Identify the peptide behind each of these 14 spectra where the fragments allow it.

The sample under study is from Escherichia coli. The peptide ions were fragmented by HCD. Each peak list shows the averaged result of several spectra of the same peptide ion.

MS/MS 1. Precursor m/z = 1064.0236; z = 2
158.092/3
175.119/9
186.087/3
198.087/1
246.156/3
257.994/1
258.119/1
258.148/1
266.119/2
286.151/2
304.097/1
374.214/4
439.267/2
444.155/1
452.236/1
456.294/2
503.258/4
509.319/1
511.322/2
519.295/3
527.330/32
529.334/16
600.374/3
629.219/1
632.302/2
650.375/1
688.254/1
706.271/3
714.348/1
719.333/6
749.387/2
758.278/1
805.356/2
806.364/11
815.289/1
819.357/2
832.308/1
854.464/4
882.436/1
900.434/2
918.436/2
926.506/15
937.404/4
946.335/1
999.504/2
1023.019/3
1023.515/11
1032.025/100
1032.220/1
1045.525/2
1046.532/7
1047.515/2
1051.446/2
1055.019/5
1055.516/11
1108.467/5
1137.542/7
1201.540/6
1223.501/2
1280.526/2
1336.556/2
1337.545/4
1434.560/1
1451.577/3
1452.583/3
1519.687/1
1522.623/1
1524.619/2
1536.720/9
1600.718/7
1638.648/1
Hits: {"REGHVVGFM[Oxidation]GDGINDAPALR": 0.90}
Annotation:
158.09 → y1-NH3
175.12 → y1
286.15 → b2
439.27 → y4-NH3
456.29 → y4
527.33 → y5
926.51 → y9
1023.52 → y10-H2O
1032.03 → p-CH4SO 2+
1055.02 → p-H2O 2+
1055.52 → p-NH3 2+
1137.54 → b11-CH4SO
1201.54 → b11
1536.72 → b15-CH4SO
1600.72 → b15

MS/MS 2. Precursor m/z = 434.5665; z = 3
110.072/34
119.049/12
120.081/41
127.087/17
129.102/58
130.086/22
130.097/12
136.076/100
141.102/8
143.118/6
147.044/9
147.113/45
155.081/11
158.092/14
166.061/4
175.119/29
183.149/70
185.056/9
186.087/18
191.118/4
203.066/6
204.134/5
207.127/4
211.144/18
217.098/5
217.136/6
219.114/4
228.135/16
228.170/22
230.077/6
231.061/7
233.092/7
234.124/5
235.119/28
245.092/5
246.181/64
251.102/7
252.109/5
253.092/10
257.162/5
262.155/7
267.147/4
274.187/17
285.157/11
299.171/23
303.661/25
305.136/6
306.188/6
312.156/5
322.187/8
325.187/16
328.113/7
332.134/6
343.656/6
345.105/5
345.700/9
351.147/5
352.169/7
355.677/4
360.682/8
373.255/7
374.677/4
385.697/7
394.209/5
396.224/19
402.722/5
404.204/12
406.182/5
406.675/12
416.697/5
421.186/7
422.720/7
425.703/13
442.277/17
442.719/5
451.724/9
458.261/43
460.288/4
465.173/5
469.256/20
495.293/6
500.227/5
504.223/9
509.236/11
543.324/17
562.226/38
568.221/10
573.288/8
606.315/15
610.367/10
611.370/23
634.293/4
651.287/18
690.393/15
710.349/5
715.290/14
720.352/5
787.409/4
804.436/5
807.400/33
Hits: {"PLNAVPHDPDVK": 0.99}
Annotation:
110.07 → immonium H
129.10 → y1-H2O
130.09 → y1-NH3
147.11 → y1
183.15 → a2
211.14 → b2
228.17 → y2-H2O
246.18 → y2
285.16 → internal-NAV
299.17 → internal-LNA
312.16 → internal-PDV
325.19 → b3
328.11 → internal-DPD
355.68 → y6 2+
396.22 → b4
404.20 → y7 2+
422.72 → b8 2+
458.26 → y4
465.17 → internal-HDPD
495.29 → b5
562.23 → internal-PHDPD
573.29 → y5
710.35 → y6
807.40 → y7

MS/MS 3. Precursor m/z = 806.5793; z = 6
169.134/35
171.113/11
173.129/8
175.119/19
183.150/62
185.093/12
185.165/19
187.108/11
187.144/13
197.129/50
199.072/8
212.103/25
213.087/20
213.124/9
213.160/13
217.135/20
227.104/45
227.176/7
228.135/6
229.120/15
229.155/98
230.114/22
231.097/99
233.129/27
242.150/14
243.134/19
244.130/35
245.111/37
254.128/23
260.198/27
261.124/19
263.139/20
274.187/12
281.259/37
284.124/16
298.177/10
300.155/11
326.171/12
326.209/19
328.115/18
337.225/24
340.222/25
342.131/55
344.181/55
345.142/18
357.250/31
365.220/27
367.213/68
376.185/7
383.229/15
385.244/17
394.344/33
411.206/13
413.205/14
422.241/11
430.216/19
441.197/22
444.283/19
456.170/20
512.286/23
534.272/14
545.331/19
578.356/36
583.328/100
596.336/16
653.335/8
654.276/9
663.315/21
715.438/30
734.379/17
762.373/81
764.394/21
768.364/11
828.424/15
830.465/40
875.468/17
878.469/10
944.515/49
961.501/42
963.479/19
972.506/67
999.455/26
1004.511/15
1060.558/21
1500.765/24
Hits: {"QRYWGAPIPMVTLEDGTVMPTPDDQLPVILPEDVVMDGITSPIK": 0.90}
Annotation:
260.20 → y2
298.18 → internal-SPI
326.17 → internal-TLE-H2O
328.12 → internal-PDD
340.22 → y3-NH3
342.13 → internal-PED
344.18 → internal-TLE
357.25 → y3
430.22 → b7 2+
441.20 → internal-PEDV
444.28 → y4
456.17 → internal-PDDQ
545.33 → y5
654.28 → internal-PTPDDQ
715.44 → y7
734.38 → a6
762.37 → b6
830.47 → y8
944.52 → a8
961.50 → y9
972.51 → b8
1500.77 → y14

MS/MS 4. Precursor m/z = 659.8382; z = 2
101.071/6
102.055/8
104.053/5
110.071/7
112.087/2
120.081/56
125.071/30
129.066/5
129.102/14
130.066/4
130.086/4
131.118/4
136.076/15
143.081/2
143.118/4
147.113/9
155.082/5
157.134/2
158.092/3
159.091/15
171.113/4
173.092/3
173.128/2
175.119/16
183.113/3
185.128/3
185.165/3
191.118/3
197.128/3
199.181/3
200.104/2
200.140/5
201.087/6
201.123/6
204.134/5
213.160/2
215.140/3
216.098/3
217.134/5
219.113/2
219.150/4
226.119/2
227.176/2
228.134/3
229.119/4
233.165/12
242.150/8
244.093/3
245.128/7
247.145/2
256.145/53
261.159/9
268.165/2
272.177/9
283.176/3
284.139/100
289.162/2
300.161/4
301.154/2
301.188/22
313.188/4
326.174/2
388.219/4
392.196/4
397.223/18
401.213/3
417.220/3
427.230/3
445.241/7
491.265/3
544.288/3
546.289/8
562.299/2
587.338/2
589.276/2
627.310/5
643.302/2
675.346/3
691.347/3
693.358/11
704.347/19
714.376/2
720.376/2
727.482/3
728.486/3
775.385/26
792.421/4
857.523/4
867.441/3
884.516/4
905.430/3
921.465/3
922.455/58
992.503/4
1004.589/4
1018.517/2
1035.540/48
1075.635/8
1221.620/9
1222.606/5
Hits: {"PWIFAWTQNR": 0.99}
Annotation:
101.07 → immonium Q
112.09 → immonium R-NH3
120.08 → immonium F
158.09 → y1-NH3
159.09 → immonium W
175.12 → y1
191.12 → internal-FA-CO
219.11 → internal-FA
233.17 → internal-IF-CO
256.15 → a2
261.16 → internal-IF
284.14 → b2
289.16 → y2
397.22 → b3
417.22 → y3
544.29 → b4
704.35 → y5
775.39 → y6
905.43 → y7-NH3
922.46 → y7
1018.52 → y8-NH3
1035.54 → y8
1221.62 → y9
1222.61 → y9 isotope

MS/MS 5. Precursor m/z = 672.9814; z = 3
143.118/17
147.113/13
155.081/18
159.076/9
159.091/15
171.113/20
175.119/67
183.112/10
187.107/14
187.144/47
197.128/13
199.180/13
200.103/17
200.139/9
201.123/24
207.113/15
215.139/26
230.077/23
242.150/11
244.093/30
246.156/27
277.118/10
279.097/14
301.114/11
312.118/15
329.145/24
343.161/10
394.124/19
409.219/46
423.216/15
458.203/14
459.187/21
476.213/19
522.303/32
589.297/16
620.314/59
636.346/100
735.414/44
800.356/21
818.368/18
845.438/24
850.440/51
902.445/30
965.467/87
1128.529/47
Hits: {"QAEFLNDAYDDVNLYAR": 0.99}
Annotation:
175.12 → y1
200.10 → b2
230.08 → internal-ND
246.16 → y2
277.12 → internal-EF
279.10 → internal-YD
301.11 → internal-NDA
312.12 → b3-NH3
329.15 → b3
343.16 → internal-LND
394.12 → internal-YDD
409.22 → y3
458.20 → b4-H2O
459.19 → b4-NH3
476.21 → b4
522.30 → y4
589.30 → b5
636.35 → y5
735.41 → y6
800.36 → b7-H2O
818.37 → b7
850.44 → y7
965.47 → y8
1128.53 → y9

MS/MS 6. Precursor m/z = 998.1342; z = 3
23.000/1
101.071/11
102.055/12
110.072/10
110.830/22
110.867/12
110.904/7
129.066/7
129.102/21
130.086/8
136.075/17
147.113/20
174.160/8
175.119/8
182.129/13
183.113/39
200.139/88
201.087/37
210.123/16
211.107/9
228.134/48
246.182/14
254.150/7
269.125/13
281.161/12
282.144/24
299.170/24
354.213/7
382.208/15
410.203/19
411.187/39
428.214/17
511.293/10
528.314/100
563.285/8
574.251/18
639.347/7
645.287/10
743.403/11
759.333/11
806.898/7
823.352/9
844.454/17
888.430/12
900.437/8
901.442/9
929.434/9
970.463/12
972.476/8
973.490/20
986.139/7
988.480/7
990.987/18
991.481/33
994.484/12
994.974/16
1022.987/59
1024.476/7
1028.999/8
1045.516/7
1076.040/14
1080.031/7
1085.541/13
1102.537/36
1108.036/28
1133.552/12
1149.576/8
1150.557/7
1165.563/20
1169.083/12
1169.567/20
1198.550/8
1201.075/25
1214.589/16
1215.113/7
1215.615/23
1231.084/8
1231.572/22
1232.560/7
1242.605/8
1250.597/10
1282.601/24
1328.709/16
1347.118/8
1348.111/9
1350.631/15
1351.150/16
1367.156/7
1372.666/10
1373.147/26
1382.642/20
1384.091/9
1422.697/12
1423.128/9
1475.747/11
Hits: {"Q[Deamidated]VAEYADGIGPDYHM[Oxidation]LIEETSQPGNIK": 0.99}
Annotation:
101.07 → immonium Q
102.06 → a1
110.07 → immonium H
129.10 → y1-H2O
130.09 → y1-NH3
136.08 → immonium Y
147.11 → y1
200.14 → internal-NI-CO
201.09 → internal-AE
211.11 → b2-H2O
228.13 → internal-NI
269.13 → internal-PGN
282.14 → b3-H2O
382.21 → internal-PGNI
411.19 → b4-H2O
511.29 → y5-NH3
528.31 → y5
574.25 → b5-H2O
639.35 → y6-NH3
645.29 → b6-H2O
743.40 → y7
759.33 → b14 2+
806.90 → y14 2+
844.45 → y8
888.43 → y15 2+
973.49 → y9
990.99 → y18-CH4SO 2+
991.48 → y18-CH4SO 2+ isotope
994.48 → y17 2+
994.97 → y17 2+ isotope
1022.99 → y18 2+
1076.04 → y20-CH4SO 2+
1108.04 → y20 2+
1133.55 → y21-CH4SO 2+
1165.56 → y21 2+
1169.08 → y22-CH4SO 2+
1169.57 → y22-CH4SO 2+ isotope
1201.08 → y22 2+
1215.62 → y11
1250.60 → y23-CH4SO 2+
1282.60 → y23 2+
1328.71 → y12
1347.12 → y24 2+
1350.63 → y25-CH4SO 2+
1351.15 → y25-CH4SO 2+ isotope
1382.64 → y25 2+
1475.75 → y13

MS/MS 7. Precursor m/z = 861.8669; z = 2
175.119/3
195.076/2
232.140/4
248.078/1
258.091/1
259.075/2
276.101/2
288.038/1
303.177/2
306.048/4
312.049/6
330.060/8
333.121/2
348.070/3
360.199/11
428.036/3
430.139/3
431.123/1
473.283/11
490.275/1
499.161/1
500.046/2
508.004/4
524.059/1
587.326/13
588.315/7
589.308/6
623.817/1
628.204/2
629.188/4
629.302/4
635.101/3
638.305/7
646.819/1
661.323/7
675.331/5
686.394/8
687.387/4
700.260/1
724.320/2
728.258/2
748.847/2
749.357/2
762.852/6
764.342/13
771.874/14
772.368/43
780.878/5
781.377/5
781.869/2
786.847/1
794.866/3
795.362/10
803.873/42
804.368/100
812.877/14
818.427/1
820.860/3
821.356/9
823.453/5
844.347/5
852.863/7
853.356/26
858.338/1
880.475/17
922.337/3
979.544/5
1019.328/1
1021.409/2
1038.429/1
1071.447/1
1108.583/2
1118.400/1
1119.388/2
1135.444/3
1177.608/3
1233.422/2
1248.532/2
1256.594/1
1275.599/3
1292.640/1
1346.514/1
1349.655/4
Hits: {"QM[Oxidation]GN[Deamidated]SEVGH[Phospho]VNLGAGR": 0.99}
Annotation:
175.12 → y1
232.14 → y2
258.09 → b2-H2O
259.08 → b2-NH3
276.10 → b2
303.18 → y3
333.12 → b3
360.20 → y4
430.14 → b4-H2O
431.12 → b4-NH3
473.28 → y5
587.33 → y6
686.39 → y7
687.39 → y7 isotope
724.32 → y14 2+
812.88 → p-H3PO4 2+
852.86 → p-H2O 2+
853.36 → p-NH3 2+
1019.33 → b9-H2O
1118.40 → b10-H2O
1119.39 → b10-NH3
1233.42 → b11-NH3
1346.51 → b12-NH3

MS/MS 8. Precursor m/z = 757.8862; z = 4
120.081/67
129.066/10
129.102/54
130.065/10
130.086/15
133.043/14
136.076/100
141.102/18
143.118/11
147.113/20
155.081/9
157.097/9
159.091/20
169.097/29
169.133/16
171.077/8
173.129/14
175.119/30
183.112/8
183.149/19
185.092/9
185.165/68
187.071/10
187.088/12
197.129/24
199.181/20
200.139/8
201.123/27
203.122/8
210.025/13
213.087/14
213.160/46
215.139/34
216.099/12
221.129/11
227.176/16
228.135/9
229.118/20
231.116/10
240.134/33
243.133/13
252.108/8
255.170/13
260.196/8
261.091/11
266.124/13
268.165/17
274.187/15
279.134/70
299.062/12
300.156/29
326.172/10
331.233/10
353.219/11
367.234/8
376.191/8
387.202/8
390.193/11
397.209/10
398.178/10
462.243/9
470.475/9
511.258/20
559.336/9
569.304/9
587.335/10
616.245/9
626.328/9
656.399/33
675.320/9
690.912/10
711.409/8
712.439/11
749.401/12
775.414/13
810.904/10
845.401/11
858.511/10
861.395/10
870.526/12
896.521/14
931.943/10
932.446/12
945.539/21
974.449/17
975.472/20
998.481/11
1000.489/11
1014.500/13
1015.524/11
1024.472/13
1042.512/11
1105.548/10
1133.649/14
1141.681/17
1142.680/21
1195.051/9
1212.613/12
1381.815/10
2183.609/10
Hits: {"RC[Carbamidomethyl]SPDELIAAVHTVATGGC[Carbamidomethyl]YLTPDIAIK": 0.90}
Annotation:
129.10 → y1-H2O
130.09 → y1-NH3
133.04 → immonium C(cam)
136.08 → immonium Y
147.11 → y1
260.20 → y2
331.23 → y3
376.19 → a3
559.34 → y5
616.25 → b5
656.40 → y6
675.32 → b12 2+
775.41 → b14 2+
810.90 → b15 2+
870.53 → y8
998.48 → b19 2+
1014.50 → a9
1024.47 → b9-H2O
1042.51 → b9
1133.65 → y22-H2O 2+
1212.61 → b11

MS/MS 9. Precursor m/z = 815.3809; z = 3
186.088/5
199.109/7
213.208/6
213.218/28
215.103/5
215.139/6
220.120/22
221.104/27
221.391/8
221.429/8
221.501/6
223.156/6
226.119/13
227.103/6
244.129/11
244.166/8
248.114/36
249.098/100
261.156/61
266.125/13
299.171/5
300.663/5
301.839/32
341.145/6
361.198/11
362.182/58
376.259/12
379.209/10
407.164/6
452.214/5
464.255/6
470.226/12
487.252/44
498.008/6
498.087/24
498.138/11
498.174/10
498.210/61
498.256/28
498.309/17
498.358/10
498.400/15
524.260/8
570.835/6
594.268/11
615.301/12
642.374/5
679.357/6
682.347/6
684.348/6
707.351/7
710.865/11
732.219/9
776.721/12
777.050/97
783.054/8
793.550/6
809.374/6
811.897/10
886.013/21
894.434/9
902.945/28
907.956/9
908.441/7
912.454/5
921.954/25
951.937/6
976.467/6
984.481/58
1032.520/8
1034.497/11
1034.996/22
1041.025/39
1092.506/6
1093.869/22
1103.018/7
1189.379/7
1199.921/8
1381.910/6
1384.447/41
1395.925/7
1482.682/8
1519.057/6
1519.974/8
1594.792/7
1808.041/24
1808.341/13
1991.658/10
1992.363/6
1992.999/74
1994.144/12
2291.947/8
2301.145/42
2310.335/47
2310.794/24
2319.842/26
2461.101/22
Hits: {"QHLYS[Phospho]ISDEQLRPYFPENK": 0.80, "QHLYSIS[Phospho]DEQLRPYFPENK": 0.05}
Positional isomers that this scan does not fully resolve.
Annotation (best match):
244.13 → y4 2+
248.11 → b2-H2O
249.10 → b2-NH3
261.16 → y2
266.13 → b2
341.15 → internal-PEN
361.20 → b3-H2O
362.18 → b3-NH3
379.21 → b3
470.23 → y4-NH3
487.25 → y4
524.26 → b4-H2O
710.87 → y11 2+
809.37 → p-H2O 3+
811.90 → y13 2+
894.43 → y7
902.95 → y15-H3PO4 2+
951.94 → y15 2+
984.48 → y16-H3PO4 2+
1032.52 → y8-H2O
1041.03 → y17-H3PO4 2+

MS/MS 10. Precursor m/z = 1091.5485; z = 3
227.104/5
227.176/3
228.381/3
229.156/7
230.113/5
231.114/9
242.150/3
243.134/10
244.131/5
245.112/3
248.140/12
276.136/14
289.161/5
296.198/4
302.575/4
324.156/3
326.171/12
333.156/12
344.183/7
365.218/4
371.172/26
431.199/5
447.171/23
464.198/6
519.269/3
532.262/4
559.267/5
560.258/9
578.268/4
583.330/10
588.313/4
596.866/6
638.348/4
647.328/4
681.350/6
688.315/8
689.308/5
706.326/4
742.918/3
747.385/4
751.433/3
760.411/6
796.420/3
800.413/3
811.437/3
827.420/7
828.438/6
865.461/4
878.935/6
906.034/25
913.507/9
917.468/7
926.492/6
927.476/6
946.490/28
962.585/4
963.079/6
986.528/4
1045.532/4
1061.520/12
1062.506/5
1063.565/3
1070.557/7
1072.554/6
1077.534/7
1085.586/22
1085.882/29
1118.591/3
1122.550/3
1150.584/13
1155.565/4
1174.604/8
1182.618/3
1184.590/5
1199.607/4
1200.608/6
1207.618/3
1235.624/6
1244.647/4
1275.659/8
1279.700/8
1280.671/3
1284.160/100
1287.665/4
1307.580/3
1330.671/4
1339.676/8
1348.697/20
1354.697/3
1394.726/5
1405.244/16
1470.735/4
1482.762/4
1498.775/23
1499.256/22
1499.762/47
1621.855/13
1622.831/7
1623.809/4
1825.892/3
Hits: {"QFGMLEPGIGVYRPNDNPLIDWLQTWGR": 0.99}
Annotation:
227.10 → internal-EP
227.18 → internal-LI
230.11 → internal-QT
242.15 → internal-LQ
243.13 → internal-LE
248.14 → a2
276.14 → b2
333.16 → b3
431.20 → internal-GMLE
447.17 → b4-NH3
464.20 → b4
519.27 → y4
559.27 → b5-H2O
560.26 → b5-NH3
647.33 → y5
688.32 → b6-H2O
689.31 → b6-NH3
706.33 → b6
760.41 → y6
878.94 → b16-H2O 2+
946.49 → y7
1061.52 → y8
1062.51 → y8 isotope
1072.55 → y17 2+
1085.88 → p-NH3 3+
1150.58 → y19 2+
1155.57 → b21-NH3 2+
1174.60 → y9
1235.62 → y21 2+
1275.66 → y22-NH3 2+
1284.16 → y22 2+
1339.68 → y23-H2O 2+
1348.70 → y23 2+
1405.24 → y24 2+
1470.74 → y25 2+
1498.78 → y12
1499.26 → y26 2+
1499.76 → y26 2+ isotope

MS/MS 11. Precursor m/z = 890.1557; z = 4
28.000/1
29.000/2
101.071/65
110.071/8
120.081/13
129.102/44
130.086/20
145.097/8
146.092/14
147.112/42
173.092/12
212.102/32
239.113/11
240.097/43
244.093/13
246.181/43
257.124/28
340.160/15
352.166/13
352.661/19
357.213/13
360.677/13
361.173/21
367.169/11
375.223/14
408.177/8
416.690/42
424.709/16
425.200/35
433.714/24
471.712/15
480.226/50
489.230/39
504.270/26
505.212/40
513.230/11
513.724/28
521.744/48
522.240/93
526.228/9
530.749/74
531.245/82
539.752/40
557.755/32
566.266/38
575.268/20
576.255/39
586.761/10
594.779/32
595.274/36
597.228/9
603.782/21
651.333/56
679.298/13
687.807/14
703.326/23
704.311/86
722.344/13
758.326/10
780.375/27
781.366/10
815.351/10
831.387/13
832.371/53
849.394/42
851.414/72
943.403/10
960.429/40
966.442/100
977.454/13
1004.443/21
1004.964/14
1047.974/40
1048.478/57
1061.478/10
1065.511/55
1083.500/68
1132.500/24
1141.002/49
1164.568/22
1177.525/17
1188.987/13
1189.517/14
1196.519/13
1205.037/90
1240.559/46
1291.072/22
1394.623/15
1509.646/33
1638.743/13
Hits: {"QQQHAQQQTAGADASANNAKDDDVVDAEFEEVK": 0.99}
Annotation:
101.07 → a1
110.07 → immonium H
120.08 → immonium F
129.10 → y1-H2O
130.09 → y1-NH3
145.10 → internal-TA-CO
147.11 → y1
173.09 → internal-TA
239.11 → b2-H2O
240.10 → b2-NH3
244.09 → internal-GAD
246.18 → y2
257.12 → b2
352.17 → b6-H2O 2+
352.66 → b6-NH3 2+
357.21 → y3-H2O
361.17 → b6 2+
367.17 → b3-H2O
375.22 → y3
416.69 → b7-NH3 2+
425.20 → b7 2+
480.23 → b8-H2O 2+
489.23 → b8 2+
504.27 → y4
505.21 → b4-NH3
522.24 → b4
530.75 → b9-H2O 2+
531.25 → b9-NH3 2+
539.75 → b9 2+
566.27 → b10-H2O 2+
575.27 → b10 2+
576.26 → b5-NH3
594.78 → b11-H2O 2+
595.27 → b11-NH3 2+
603.78 → b11 2+
651.33 → y5
687.81 → b13-H2O 2+
703.33 → b6-H2O
704.31 → b6-NH3
780.38 → y6
781.37 → y6 isotope
831.39 → b7-H2O
832.37 → b7-NH3
849.39 → b7
851.41 → y7
960.43 → b8-NH3
966.44 → y8
977.45 → b8
1047.97 → y19 2+
1048.48 → y9-NH3
1061.48 → b9-NH3
1065.51 → y9
1083.50 → y20 2+
1132.50 → b10-NH3
1141.00 → y21 2+
1164.57 → y10
1188.99 → b23-NH3 2+
1189.52 → b11-NH3
1196.52 → y23-NH3 2+
1205.04 → y23 2+
1240.56 → y24 2+
1291.07 → y25 2+
1394.62 → y12
1509.65 → y13

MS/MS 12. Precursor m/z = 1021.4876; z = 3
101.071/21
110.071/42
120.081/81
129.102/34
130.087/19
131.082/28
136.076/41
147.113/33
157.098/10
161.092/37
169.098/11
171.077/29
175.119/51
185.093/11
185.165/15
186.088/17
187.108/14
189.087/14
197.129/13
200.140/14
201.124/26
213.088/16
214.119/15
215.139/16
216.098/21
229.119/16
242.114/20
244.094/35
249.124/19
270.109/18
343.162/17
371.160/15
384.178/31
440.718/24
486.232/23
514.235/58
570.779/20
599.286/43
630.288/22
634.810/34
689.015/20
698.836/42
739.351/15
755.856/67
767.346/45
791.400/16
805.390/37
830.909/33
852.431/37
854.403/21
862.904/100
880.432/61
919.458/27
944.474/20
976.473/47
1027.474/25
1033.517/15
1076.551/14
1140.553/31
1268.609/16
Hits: {"REAEGSHIM[Oxidation]LGAQNVDLNLSGAFTGETSAA": 0.99}
Annotation:
101.07 → immonium Q
110.07 → immonium H
120.08 → immonium F
161.09 → y2
171.08 → internal-TS-H2O
189.09 → internal-TS
201.12 → internal-LS
214.12 → internal-NV
216.10 → internal-SGA
229.12 → internal-DL
249.12 → internal-FT
343.16 → internal-DLN
384.18 → b7 2+
440.72 → b8 2+
486.23 → b4
514.24 → b9 2+
570.78 → b10 2+
599.29 → b11 2+
630.29 → b6
634.81 → b12 2+
698.84 → b13 2+
739.35 → a7
755.86 → b14 2+
767.35 → b7
805.39 → b15 2+
852.43 → a8
854.40 → y9
862.90 → b16 2+
880.43 → b8
919.46 → b17 2+
976.47 → b18 2+
1027.47 → b9
1076.55 → b10-CH4SO
1140.55 → b10
1268.61 → b12

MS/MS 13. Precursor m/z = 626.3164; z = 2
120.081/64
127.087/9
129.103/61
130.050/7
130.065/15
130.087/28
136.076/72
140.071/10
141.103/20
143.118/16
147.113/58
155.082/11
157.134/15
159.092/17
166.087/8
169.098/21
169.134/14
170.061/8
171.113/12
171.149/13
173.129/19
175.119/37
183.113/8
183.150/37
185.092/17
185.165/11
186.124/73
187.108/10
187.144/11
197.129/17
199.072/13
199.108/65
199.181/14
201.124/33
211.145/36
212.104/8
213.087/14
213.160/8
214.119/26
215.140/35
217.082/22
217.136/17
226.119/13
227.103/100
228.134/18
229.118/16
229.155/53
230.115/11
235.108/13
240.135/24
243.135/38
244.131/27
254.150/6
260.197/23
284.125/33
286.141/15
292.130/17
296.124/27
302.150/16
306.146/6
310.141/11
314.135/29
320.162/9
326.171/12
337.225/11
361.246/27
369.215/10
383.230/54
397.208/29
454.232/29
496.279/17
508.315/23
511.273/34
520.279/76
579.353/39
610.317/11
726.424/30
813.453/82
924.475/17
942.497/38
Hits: {"Q[Gln->pyro-Glu]TPESFAFTLK": 0.99}
Annotation:
120.08 → immonium F
129.10 → y1-H2O
130.09 → y1-NH3
147.11 → y1
185.09 → a2
213.09 → b2
260.20 → y2
292.13 → b3-H2O
296.12 → internal-PES-H2O
302.15 → internal-AFT-H2O
306.15 → internal-SFA
310.14 → b3
314.14 → internal-PES
320.16 → internal-AFT
361.25 → y3
508.32 → y4
511.27 → y9-H2O 2+
520.28 → y9 2+
579.35 → y5
726.42 → y6
813.45 → y7
942.50 → y8

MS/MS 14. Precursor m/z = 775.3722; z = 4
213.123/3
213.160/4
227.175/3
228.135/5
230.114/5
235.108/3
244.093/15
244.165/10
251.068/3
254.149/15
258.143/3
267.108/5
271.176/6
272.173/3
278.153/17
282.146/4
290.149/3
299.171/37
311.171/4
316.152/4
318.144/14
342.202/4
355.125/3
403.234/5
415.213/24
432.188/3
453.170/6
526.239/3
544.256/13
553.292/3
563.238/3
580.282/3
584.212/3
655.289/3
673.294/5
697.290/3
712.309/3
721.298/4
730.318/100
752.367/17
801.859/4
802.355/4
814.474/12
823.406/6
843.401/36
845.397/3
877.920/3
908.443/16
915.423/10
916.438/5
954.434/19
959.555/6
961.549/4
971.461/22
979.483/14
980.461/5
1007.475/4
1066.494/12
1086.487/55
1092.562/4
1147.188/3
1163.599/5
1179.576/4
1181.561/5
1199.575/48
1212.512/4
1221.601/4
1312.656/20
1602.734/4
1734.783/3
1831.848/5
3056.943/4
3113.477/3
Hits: {"RAN[Deamidated]LPGYLGN[Deamidated]C[Carbamidomethyl]HSSGTVILDQLGEEHMK": 0.90}
Annotation:
213.16 → internal-VI
227.18 → internal-IL
244.09 → internal-DQ
258.14 → internal-GTV
267.11 → internal-EH
278.15 → y2
299.17 → internal-QLG
318.14 → internal-PGY
342.20 → internal-ILD
415.21 → y3
453.17 → internal-GEEH
526.24 → y4-H2O
544.26 → y4
655.29 → y5-H2O
673.29 → y5
712.31 → y6-H2O
730.32 → y6
843.40 → y7
954.43 → y8-NH3
971.46 → y8
1086.49 → y9
1181.56 → y10-H2O
1199.58 → y10
1312.66 → y11